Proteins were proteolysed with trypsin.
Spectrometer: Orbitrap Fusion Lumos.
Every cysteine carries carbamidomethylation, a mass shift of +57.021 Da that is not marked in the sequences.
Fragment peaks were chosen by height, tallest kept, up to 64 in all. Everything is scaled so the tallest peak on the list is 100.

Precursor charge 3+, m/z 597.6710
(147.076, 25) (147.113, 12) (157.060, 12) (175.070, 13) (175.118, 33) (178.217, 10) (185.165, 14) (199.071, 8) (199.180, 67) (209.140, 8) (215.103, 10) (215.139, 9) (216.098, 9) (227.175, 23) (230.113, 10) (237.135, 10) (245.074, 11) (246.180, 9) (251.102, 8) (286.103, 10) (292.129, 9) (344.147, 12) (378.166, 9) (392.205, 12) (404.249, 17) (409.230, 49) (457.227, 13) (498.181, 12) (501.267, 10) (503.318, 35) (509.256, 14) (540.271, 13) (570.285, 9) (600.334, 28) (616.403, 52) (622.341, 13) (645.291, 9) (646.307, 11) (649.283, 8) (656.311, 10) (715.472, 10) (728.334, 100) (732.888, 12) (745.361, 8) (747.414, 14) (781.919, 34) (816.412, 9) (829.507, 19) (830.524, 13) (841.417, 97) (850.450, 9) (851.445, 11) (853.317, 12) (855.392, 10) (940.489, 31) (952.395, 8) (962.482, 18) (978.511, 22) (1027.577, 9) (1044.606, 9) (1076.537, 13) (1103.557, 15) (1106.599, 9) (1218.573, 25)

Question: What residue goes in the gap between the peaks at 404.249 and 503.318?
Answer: A gap of 99.069 fits valine (V), residue mass 99.068.

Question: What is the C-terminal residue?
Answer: K, that is, lysine.

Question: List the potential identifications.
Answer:
  KLGSDVFSQNVIVGTVK (prob. 99%)

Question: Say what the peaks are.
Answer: 147.113 is y1; 246.180 is y2; 404.249 is y4; 501.267 is b5; 503.318 is y5; 600.334 is b6; 616.403 is y6; 715.472 is y7; 829.507 is y8; 962.482 is b9; 1027.577 is y10-NH3; 1044.606 is y10; 1076.537 is b10
Probable co-eluting peptide: IIVDELKQEVISTSSK [z=3] - 227.175 is b2; 509.256 is y5; 622.341 is y6; 850.450 is y8; 978.511 is y9; 1106.599 is y10